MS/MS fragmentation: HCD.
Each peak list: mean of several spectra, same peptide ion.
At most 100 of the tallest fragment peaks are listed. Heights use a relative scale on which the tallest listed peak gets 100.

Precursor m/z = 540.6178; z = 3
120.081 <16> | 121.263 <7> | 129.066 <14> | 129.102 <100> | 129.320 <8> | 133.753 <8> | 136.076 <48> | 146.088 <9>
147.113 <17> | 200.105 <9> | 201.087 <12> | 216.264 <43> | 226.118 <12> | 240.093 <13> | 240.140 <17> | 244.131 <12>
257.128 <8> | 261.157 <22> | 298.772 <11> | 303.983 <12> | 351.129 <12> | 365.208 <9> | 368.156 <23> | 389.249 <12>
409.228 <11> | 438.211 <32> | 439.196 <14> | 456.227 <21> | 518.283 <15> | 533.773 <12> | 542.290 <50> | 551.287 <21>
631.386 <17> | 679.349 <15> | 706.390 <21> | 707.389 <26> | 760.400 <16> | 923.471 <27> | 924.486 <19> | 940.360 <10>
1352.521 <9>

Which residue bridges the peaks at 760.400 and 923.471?
gap=163.071; residue=tyrosine (Y); residue mass=163.063

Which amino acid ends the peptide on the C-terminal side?
Residue: lysine (K).

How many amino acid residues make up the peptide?
13 residues.

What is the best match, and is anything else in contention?
#1 QQQALQYELEKNK [99%]

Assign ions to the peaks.
129.102 → y1-H2O
136.076 → imm Y
147.113 → y1
200.105 → int QA
240.093 → b2-NH3
244.131 → y2-NH3
257.128 → b2
261.157 → y2
368.156 → b3-NH3
389.249 → y3
438.211 → b4-H2O
439.196 → b4-NH3
456.227 → b4
518.283 → y4
551.287 → b5-H2O
631.386 → y5
679.349 → b6-H2O
760.400 → y6
923.471 → y7
924.486 → y7 isotope

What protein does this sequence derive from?
Z-ring associated protein G (zapG, P0ADW3), residues 30 to 42.

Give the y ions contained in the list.
y1, y2, y3, y4, y5, y6 and y7.

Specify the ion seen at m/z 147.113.
It is y1 at m/z 147.113: the last residue (K), charge 1+.